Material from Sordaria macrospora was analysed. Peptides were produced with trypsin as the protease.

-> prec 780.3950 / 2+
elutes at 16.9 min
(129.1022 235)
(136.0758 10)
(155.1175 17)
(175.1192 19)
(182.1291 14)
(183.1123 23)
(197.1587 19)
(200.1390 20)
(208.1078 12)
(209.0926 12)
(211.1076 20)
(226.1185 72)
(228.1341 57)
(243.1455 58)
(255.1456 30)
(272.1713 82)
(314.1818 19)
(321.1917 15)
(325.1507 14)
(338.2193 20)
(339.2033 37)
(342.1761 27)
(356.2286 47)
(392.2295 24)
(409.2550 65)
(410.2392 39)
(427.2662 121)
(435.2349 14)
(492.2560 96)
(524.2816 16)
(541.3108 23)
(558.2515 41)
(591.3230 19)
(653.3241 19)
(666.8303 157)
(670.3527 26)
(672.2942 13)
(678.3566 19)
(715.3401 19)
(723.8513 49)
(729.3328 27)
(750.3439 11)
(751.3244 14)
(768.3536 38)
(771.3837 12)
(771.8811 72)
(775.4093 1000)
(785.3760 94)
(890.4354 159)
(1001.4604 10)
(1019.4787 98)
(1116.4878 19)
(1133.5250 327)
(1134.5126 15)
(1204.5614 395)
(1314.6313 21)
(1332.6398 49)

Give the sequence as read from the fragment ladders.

With m/z 780.3950 and charge 2+, the precursor has a neutral mass of 1558.775 Da.

From a start of water plus a proton (19.018), the y ions read from the C-terminal end:
y1 175.1192: +156.1014 = R
y2 272.1713: +97.0521 = P
y3 435.2349: +163.0636 = Y
y4 492.2560: +57.0211 = G
y5 591.3230: +99.0670 = V
y6 678.3566: +87.0336 = S
y7 775.4093: +97.0527 = P
y8 890.4354: +115.0261 = D
y9 1019.4787: +129.0433 = E
y10 1133.5250: +114.0463 = N
y11 1204.5614: +71.0364 = A
Last y ion to whole peptide (MH+): 355.22 = residues not identified by this step

Reading the b ions from the N-terminus, with a proton (1.007) as the start:
b2 228.1341: +227.1268 = a mass that would fit A + R, or L/I + N, or Q + V
b3 356.2286: +128.0945 = K
b4 427.2662: +71.0376 = A
b5 541.3108: +114.0446 = N
b6 670.3527: +129.0419 = E
b7 785.3760: +115.0233 = D

Sequence with mass gaps: (227.1268 Da)KANEDPSVGYPR.

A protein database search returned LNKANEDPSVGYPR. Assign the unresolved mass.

227.1268 = LN (calculated 227.127)
Whole peptide: calculated 1558.774 Da, measured 1558.775.

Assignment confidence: 99%
Annotated peaks: 136.08 = imm. Y; 175.12 = y1; 200.14 = a2; 211.11 = b2-NH3; 228.13 = b2; 243.15 = internal NK; 255.15 = y2-NH3; 272.17 = y2; 314.18 = internal NKA; 338.22 = b3-H2O; 339.20 = b3-NH3; 356.23 = b3; 409.26 = b4-H2O; 410.24 = b4-NH3; 427.27 = b4; 435.23 = y3; 492.26 = y4; 524.28 = b5-NH3; 541.31 = b5; 591.32 = y5; 653.32 = b6-NH3; 666.83 = y12++; 670.35 = b6; 678.36 = y6; 715.34 = y13-NH3++; 723.85 = y13++; 768.35 = b7-NH3; 771.38 = precursor-H2O++; 771.88 = precursor-NH3++; 775.41 = y7; 785.38 = b7; 890.44 = y8; 1001.46 = y9-H2O; 1019.48 = y9; 1116.49 = y10-NH3; 1133.53 = y10; 1204.56 = y11; 1314.63 = y12-H2O